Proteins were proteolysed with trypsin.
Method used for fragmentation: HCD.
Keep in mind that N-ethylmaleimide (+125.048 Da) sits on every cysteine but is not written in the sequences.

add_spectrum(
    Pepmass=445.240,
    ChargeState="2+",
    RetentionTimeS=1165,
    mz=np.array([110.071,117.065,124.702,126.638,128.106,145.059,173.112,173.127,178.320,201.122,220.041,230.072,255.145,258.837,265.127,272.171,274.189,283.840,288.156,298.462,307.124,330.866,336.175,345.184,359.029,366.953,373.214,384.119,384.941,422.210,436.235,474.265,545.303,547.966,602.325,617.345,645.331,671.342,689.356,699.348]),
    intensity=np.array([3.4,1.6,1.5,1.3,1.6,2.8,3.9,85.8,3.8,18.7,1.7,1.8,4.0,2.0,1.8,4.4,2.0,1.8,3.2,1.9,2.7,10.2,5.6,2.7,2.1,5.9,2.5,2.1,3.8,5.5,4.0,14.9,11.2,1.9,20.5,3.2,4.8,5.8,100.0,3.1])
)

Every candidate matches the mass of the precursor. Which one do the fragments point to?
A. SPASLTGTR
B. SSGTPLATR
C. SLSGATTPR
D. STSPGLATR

C - SLSGATTPR. Match counts for b and y ions: 0 for A, 0 for B, 9 for C and 0 for D.

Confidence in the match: 99%
Annotation:
272.171 → y(2)
373.214 → y(3)
474.265 → y(4)
545.303 → y(5)
602.325 → y(6)
689.356 → y(7)
345.184 → y(7)²⁺
201.122 → b(2)
288.156 → b(3)
255.145 → y(2)-NH3
671.342 → y(7)-H2O
336.175 → y(7)-H2O²⁺
173.127 → a(2)
436.235 → p-H2O²⁺
117.065 → internal SG-CO
145.059 → internal SG